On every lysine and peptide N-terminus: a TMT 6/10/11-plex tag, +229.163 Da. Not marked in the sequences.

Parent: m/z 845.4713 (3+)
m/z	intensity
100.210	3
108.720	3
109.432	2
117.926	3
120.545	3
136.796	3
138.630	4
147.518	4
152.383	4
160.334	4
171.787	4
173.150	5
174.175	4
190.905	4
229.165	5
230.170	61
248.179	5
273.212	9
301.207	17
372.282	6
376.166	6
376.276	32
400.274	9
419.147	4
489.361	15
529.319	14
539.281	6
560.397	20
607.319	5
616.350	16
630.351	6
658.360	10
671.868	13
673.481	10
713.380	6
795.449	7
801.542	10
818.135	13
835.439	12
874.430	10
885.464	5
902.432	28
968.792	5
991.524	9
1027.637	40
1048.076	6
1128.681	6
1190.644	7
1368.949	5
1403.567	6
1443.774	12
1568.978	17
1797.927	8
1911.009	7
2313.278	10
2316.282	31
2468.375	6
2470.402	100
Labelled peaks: tag ion 230.170, a(1) 273.212, b(1) 301.207, a(2) 372.282, y(1) 376.276, b(2) 400.274, y(2) 489.361, b(3) 529.319, int PEQLA 539.281, y(3) 560.397, b(7)^2 630.351, b(4) 658.360, y(4) 673.481, y(5) 801.542, a(6) 874.430, b(6) 902.432, y(7) 1027.637, y(8) 1128.681, b(9)-CH4SO 1443.774, y(10)-CH4SO 1568.978, b(12)-CH4SO 1797.927, b(13)-CH4SO 1911.009
Candidate: AVEEEDKM(ox)TPEQLAIK [almost certain, 99%]
Elemental formula: C102[13C]12H191N22[15N]3O36S | Theoretical neutral mass: 2533.3918 Da | Backbone bonds with an ion: 13 of 15 | Protein's organism: Canis lupus | Precursor neutral mass: 2533.392 Da | Residues whose order the peaks leave open: E5-D6, P10-E11

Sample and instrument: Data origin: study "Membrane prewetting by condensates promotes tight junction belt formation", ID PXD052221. Source species: Canis lupus familiaris. The sample was digested using trypsin. Instrument used: Orbitrap Fusion Lumos.